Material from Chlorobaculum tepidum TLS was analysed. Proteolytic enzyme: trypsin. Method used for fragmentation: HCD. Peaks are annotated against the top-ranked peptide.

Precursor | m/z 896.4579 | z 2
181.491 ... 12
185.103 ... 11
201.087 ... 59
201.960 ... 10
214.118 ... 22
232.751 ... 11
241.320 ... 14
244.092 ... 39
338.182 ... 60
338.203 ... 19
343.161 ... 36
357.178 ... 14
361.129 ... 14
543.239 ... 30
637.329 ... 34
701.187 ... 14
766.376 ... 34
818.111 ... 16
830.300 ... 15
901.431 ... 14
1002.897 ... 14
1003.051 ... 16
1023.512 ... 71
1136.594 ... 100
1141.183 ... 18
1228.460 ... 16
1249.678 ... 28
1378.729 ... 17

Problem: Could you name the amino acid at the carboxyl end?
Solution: The residue is arginine (R).

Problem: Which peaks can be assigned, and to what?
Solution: b2 (201.09) | internal-VN (214.12) | internal-NE (244.09) | y2 (338.18) | internal-EVN (343.16) | internal-NEI (357.18) | b5 (543.24) | y5 (637.33) | y6 (766.38) | y8 (1023.51) | y9 (1136.59) | y10 (1249.68) | y11 (1378.73)

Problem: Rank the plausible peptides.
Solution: AEVNEILKEEGLEYR - near certain, 99%